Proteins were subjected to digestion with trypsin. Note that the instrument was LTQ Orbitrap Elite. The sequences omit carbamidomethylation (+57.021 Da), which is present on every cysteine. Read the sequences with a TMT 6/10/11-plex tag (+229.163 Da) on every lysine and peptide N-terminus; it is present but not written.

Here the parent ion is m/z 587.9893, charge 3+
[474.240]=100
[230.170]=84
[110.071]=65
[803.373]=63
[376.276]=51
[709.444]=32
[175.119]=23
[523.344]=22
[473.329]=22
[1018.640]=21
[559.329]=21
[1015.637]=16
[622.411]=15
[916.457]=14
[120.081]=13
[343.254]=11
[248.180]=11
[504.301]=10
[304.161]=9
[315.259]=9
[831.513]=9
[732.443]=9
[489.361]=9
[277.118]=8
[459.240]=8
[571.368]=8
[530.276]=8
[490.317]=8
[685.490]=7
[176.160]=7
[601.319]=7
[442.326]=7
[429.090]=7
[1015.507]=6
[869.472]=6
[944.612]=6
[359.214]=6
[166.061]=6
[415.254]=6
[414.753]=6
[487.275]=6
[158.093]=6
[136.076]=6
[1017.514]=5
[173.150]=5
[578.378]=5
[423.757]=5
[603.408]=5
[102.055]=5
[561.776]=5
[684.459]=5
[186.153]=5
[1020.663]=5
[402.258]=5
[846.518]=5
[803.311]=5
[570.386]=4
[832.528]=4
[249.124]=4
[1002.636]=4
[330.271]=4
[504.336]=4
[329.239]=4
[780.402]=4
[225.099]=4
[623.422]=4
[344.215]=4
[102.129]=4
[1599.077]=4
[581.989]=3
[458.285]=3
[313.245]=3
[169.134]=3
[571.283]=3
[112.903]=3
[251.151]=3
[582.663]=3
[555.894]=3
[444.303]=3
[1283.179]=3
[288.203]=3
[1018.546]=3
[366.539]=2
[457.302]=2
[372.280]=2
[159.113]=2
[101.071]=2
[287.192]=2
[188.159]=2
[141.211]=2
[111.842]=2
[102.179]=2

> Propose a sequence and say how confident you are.
NDAASDIHSVFK - very strong, 99%

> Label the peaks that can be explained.
110.071 H immonium, 120.081 F immonium, 230.170 intact tag, 344.215 b1+, 376.276 y1+, 414.753 y5-H2O++, 415.254 y5-H2O++ M+1, 423.757 y5++, 459.240 b2+, 523.344 y2+, 530.276 b3+, 561.776 b9-H2O++, 581.989 parent-H2O+++, 601.319 b4+, 622.411 y3+, 709.444 y4+, 803.373 b6+, 916.457 b7+

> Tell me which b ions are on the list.
b1, b2, b3, b4, b6 and b7.

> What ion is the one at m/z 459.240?
The ion b2+ accounts for m/z 459.240: the first 2 residues (ND), charge 1+.